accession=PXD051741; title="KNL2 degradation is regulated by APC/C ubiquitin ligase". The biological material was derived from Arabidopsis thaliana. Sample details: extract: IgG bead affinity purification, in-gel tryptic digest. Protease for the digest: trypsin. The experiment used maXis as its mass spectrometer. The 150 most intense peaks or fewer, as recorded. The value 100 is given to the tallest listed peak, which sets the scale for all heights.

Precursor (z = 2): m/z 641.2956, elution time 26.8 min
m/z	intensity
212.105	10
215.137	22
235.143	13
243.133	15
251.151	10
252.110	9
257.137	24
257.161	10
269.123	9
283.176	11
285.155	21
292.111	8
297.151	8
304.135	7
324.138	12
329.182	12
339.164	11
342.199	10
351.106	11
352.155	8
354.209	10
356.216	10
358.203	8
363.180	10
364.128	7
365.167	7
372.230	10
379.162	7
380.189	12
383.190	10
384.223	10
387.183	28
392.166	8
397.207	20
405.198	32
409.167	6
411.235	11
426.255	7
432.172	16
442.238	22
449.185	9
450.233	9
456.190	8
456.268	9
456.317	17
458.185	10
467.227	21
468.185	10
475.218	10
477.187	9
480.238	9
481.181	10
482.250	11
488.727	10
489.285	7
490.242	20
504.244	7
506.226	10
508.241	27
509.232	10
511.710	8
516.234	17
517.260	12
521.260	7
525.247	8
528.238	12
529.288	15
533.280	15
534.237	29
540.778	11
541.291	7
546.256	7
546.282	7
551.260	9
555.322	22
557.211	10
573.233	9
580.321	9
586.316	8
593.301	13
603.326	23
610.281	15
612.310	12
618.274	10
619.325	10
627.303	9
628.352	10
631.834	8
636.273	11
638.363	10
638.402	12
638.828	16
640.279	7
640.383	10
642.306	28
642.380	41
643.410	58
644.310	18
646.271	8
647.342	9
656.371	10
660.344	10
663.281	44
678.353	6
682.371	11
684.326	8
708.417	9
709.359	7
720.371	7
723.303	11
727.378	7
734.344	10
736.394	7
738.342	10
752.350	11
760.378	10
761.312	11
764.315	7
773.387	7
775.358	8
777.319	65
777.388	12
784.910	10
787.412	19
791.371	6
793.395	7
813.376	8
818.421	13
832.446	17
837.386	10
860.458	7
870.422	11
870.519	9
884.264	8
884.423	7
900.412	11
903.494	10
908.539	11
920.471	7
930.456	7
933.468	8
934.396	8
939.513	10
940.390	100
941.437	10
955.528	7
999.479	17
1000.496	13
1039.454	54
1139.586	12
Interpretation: ELVYNEEEEK
Estimated probability: 0.99
Calculated mass: 1280.5772 Da | Precursor error: -0.5 ppm | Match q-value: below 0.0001 | Measured neutral mass: 1280.577 Da | Order not fixed by the main ion series: E1-L2, E8-K10
Identified fragments:
* 215.137 = a2
* 243.133 = b2
* 342.199 = b3
* 387.183 = y3-H2O
* 405.198 = y3
* 506.226 = int VYNE
* 511.710 = y8-NH3 2+
* 516.234 = y4-H2O
* 534.237 = y4
* 663.281 = y5
* 777.319 = y6
* 940.390 = y7
* 1039.454 = y8